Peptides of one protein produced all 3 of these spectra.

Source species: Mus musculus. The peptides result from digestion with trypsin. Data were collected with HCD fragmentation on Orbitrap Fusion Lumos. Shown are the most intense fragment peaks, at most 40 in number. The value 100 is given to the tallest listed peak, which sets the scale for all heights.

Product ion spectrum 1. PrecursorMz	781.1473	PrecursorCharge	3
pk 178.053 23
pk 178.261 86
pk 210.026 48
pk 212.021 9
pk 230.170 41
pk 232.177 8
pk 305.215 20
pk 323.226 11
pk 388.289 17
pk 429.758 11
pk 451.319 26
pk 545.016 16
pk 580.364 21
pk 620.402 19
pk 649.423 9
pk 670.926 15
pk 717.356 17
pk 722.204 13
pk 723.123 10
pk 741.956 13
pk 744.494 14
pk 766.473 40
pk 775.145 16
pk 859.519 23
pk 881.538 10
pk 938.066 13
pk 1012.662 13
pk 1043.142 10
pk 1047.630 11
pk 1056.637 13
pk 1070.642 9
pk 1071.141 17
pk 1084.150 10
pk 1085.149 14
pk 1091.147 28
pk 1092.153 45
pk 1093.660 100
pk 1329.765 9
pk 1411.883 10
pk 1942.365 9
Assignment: TPIK[+304.2071]DAATGAVK[+304.2071]EK[+304.2071]
Posterior probability: 99%
Ion assignments:
pk 178.053 23 unknown
pk 178.261 86 unknown
pk 210.026 48 unknown
pk 212.021 9 unknown
pk 230.170 41 unknown
pk 232.177 8 unknown
pk 305.215 20 cleaved tag
pk 323.226 11 unknown
pk 388.289 17 unknown
pk 429.758 11 unknown
pk 451.319 26 y1
pk 545.016 16 unknown
pk 580.364 21 y2
pk 620.402 19 y6(2+)
pk 649.423 9 unknown
pk 670.926 15 y7(2+)
pk 717.356 17 unknown
pk 722.204 13 unknown
pk 723.123 10 unknown
pk 741.956 13 y9(2+)
pk 744.494 14 b4
pk 766.473 40 unknown
pk 775.145 16 precursor-H2O(3+)
pk 859.519 23 b5
pk 881.538 10 b12(2+)
pk 938.066 13 unknown
pk 1012.662 13 y3
pk 1043.142 10 unknown
pk 1047.630 11 unknown
pk 1056.637 13 unknown
pk 1070.642 9 unknown
pk 1071.141 17 unknown
pk 1084.150 10 unknown
pk 1085.149 14 unknown
pk 1091.147 28 unknown
pk 1092.153 45 unknown
pk 1093.660 100 unknown
pk 1329.765 9 b11
pk 1411.883 10 y8
pk 1942.365 9 unknown

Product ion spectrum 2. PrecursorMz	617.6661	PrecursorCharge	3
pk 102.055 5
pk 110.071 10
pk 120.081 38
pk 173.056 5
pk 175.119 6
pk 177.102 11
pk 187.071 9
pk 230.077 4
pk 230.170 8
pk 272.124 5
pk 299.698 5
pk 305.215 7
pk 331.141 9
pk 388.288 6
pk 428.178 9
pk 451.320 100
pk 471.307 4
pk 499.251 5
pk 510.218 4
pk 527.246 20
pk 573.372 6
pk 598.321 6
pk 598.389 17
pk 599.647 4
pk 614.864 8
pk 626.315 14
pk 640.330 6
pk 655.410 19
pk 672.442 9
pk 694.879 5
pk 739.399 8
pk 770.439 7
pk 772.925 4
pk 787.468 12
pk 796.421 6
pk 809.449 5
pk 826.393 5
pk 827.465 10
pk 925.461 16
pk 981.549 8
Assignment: VPSENVLGEVGDGFK[+304.2071]
Posterior probability: 99%
Ion assignments:
pk 102.055 5 immonium E
pk 110.071 10 unknown
pk 120.081 38 immonium F
pk 173.056 5 int. GD
pk 175.119 6 unknown
pk 177.102 11 unknown
pk 187.071 9 int. GE
pk 230.077 4 int. GDG
pk 230.170 8 unknown
pk 272.124 5 int. VGD
pk 299.698 5 y2(2+)
pk 305.215 7 cleaved tag
pk 331.141 9 unknown
pk 388.288 6 unknown
pk 428.178 9 int. PSEN
pk 451.320 100 y1
pk 471.307 4 unknown
pk 499.251 5 a5
pk 510.218 4 b5-NH3
pk 527.246 20 b5
pk 573.372 6 unknown
pk 598.321 6 a6
pk 598.389 17 y2
pk 599.647 4 unknown
pk 614.864 8 unknown
pk 626.315 14 b6
pk 640.330 6 int. PSENVL
pk 655.410 19 y3
pk 672.442 9 unknown
pk 694.879 5 unknown
pk 739.399 8 b7
pk 770.439 7 y4
pk 772.925 4 unknown
pk 787.468 12 unknown
pk 796.421 6 b8
pk 809.449 5 y5-H2O
pk 826.393 5 unknown
pk 827.465 10 y5
pk 925.461 16 b9
pk 981.549 8 unknown

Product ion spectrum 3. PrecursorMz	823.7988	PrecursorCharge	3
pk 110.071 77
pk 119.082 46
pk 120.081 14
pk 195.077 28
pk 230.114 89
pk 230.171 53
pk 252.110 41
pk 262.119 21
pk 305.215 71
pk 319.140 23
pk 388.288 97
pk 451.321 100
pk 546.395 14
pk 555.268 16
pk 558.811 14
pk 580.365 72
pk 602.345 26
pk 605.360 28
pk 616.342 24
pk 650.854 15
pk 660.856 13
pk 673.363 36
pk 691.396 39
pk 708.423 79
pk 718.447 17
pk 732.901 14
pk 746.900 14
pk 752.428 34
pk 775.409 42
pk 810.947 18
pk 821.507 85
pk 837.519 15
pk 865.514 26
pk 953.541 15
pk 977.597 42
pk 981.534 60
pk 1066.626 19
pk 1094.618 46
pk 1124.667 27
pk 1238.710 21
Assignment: TQFGDK[+304.2071]IHNFGVIQEK[+304.2071]
Posterior probability: 99%
Ion assignments:
pk 110.071 77 immonium H
pk 119.082 46 unknown
pk 120.081 14 immonium F
pk 195.077 28 unknown
pk 230.114 89 b2
pk 230.171 53 unknown
pk 252.110 41 int. HN
pk 262.119 21 int. NF
pk 305.215 71 cleaved tag
pk 319.140 23 int. NFG
pk 388.288 97 unknown
pk 451.321 100 y1
pk 546.395 14 int. K[+304.2071]I
pk 555.268 16 unknown
pk 558.811 14 unknown
pk 580.365 72 y2
pk 602.345 26 unknown
pk 605.360 28 int. GDK[+304.2071]
pk 616.342 24 b8(2+)
pk 650.854 15 unknown
pk 660.856 13 unknown
pk 673.363 36 b9(2+)
pk 691.396 39 y3-NH3
pk 708.423 79 y3
pk 718.447 17 int. GDK[+304.2071]I
pk 732.901 14 unknown
pk 746.900 14 b10(2+)
pk 752.428 34 int. FGDK[+304.2071]
pk 775.409 42 b11(2+)
pk 810.947 18 unknown
pk 821.507 85 y4
pk 837.519 15 unknown
pk 865.514 26 unknown
pk 953.541 15 a6
pk 977.597 42 y6
pk 981.534 60 b6
pk 1066.626 19 a7
pk 1094.618 46 b7
pk 1124.667 27 y7
pk 1238.710 21 y8

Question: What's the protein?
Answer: Very long-chain specific acyl-CoA dehydrogenase, mitochondrial (Acadvl, P50544).

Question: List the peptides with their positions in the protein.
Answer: TPIKDAATGAVKEK (266-279), VPSENVLGEVGDGFK (318-332), TQFGDKIHNFGVIQEK (368-383).

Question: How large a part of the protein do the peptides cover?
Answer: They account for 45 of the protein's 656 residues (7%).